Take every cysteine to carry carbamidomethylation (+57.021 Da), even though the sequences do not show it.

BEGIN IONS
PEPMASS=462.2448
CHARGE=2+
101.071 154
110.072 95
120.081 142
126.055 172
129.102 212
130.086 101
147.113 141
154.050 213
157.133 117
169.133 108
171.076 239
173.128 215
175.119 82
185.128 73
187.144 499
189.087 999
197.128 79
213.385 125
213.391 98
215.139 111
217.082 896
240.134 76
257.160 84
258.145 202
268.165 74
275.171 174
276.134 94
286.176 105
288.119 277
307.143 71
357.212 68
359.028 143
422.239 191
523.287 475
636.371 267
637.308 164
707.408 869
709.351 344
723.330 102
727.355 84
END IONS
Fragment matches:
imm. Q 101.071
imm. F 120.081
y(1)-H2O 129.102
y(1)-NH3 130.086
y(1) 147.113
internal AI-CO 157.133
internal AI 185.128
internal IT-CO 187.144
a(2) 189.087
internal IT-H2O 197.128
internal IT 215.139
b(2) 217.082
y(2)-H2O 257.160
y(2)-NH3 258.145
internal AIT-H2O 268.165
y(2) 275.171
internal FQ 276.134
internal AIT 286.176
b(3) 288.119
y(3) 422.239
y(4) 523.287
y(5) 636.371
y(6) 707.408
Candidates, best first:
  SEAITFQK | 99%
Chemical formula: C41H66N10O14
Calculated monoisotopic mass: 922.4760 Da
Bond coverage: 6 of 7
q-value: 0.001
Protein: Calpain-2 catalytic subunit (CAPN2, P17655)
Position in protein: 250-257
Neutral mass: 922.475 Da
Cleavage: one end was not made by the enzyme

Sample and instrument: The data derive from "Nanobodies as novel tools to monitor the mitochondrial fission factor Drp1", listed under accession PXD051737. The sample was obtained from Homo sapiens. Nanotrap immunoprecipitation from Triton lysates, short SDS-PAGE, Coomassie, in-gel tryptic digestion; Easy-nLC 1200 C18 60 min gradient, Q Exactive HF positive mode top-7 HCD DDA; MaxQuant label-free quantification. Sample conditions: strain: U2OS; material: cell lysate pull-down (bound fraction); extract: nanotrap immunoprecipitation. Digestion enzyme: trypsin. Instrument | Q Exactive HF. Fragment peaks have been charge-reduced to 1+ wherever their charge could be determined.